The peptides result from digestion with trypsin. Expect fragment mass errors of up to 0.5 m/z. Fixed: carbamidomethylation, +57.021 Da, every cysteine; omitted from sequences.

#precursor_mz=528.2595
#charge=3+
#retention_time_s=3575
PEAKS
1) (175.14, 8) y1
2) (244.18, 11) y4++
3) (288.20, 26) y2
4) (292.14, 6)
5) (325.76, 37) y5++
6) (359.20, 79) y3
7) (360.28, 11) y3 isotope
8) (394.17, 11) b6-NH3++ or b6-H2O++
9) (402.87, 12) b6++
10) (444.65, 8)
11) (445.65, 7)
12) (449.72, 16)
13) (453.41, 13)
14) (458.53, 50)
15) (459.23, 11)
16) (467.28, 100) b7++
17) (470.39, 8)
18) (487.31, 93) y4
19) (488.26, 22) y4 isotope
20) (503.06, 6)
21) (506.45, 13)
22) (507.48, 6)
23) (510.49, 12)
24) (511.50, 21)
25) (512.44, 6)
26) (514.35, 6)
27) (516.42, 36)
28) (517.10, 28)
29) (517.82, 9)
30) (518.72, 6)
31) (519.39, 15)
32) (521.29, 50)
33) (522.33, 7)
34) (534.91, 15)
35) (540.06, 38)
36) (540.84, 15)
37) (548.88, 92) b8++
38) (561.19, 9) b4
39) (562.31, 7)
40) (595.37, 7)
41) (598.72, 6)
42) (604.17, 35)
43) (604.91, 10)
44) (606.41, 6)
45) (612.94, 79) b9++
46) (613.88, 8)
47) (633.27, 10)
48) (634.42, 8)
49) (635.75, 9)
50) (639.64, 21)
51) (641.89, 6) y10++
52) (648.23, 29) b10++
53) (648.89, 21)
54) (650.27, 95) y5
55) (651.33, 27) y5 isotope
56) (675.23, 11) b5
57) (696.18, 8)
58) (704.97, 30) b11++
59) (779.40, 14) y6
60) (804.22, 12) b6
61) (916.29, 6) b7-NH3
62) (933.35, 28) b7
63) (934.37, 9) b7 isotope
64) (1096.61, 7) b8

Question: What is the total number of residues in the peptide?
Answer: Peptide length = 12 residues.

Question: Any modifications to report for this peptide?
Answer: No, there is none to report.

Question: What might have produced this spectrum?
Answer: YHFLNEEYQALR, 99%